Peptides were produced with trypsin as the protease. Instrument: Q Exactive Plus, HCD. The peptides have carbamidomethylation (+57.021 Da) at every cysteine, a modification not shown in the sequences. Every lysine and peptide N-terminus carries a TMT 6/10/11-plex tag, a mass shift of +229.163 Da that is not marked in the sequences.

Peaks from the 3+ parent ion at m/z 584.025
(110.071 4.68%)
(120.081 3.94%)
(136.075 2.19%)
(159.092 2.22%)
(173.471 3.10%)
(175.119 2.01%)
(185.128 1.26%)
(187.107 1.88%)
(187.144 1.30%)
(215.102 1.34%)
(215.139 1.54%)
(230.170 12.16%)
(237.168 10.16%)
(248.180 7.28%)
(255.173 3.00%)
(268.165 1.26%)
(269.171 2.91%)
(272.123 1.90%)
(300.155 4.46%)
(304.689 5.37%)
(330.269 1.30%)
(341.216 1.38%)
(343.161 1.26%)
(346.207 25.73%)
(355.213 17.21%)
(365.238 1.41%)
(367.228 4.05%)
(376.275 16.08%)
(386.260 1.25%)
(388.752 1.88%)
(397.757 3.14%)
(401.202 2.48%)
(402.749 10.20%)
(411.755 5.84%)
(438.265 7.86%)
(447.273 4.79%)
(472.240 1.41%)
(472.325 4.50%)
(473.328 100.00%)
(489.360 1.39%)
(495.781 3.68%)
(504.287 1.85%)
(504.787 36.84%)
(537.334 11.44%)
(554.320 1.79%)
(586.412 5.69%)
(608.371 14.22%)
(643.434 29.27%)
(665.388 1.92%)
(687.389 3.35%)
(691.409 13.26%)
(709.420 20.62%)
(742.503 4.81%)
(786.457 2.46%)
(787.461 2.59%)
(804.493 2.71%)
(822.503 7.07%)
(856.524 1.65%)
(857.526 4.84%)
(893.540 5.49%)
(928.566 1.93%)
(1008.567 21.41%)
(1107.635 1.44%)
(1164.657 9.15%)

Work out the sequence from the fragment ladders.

The uncharged mass of the precursor at m/z 584.025 (3+) is 1749.053 Da.

Starting from water plus a proton (19.018), the y series reads from the C-terminus:
y1 376.275: +357.257 = K(+229.16)
y2 473.328: +97.053 = P
y3 586.412: +113.084 = L/I
y4 643.434: +57.022 = G
y5 742.503: +99.069 = V
y6 857.526: +115.023 = D
y7 928.566: +71.040 = A
Gap from the last y ion to MH+: 821.49 = a gap of unknown composition

b ions in order from the N-terminus, measured from a proton (1.007):
b1 367.228: +366.221 = H with the terminal +229.16
b2 438.265: +71.037 = A
b3 537.334: +99.069 = V
b4 608.371: +71.037 = A
b5 709.420: +101.049 = T
b6 822.503: +113.083 = L/I
b7 893.540: +71.037 = A
b8 1008.567: +115.027 = D
b9 1107.635: +99.068 = V
b10 1164.657: +57.022 = G
Subtracting water and the last b ion from MH+: 567.39 = a gap of unknown composition

The assignment is HAVATLADVGLPK, and calculation gives its mass as 1749.055 Da. The mass differences alone cannot distinguish L from I.

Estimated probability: 0.99
Fragment matches: 376.28 is y(1)+; 473.33 is y(2)+; 237.17 is y(2)++; 586.41 is y(3)+; 643.43 is y(4)+; 742.50 is y(5)+; 857.53 is y(6)+; 928.57 is y(7)+; 367.23 is b(1)+; 438.27 is b(2)+; 537.33 is b(3)+; 269.17 is b(3)++; 608.37 is b(4)+; 304.69 is b(4)++; 709.42 is b(5)+; 355.21 is b(5)++; 822.50 is b(6)+; 411.76 is b(6)++; 893.54 is b(7)+; 447.27 is b(7)++; 1008.57 is b(8)+; 504.79 is b(8)++; 1107.64 is b(9)+; 554.32 is b(9)++; 1164.66 is b(10)+; 691.41 is b(5)-H2O+; 346.21 is b(5)-H2O++; 804.49 is b(6)-H2O+; 402.75 is b(6)-H2O++; 495.78 is b(8)-H2O++; 185.13 is int(LA); 187.11 is int(DV-CO); 187.14 is int(TL-CO); 215.10 is int(DV); 215.14 is int(TL); 268.17 is int(GLP); 272.12 is int(DVG); 300.16 is int(LAD); 343.16 is int(ADVG); 401.20 is int(TLAD); 110.07 is imm. H; 230.17 is intact tag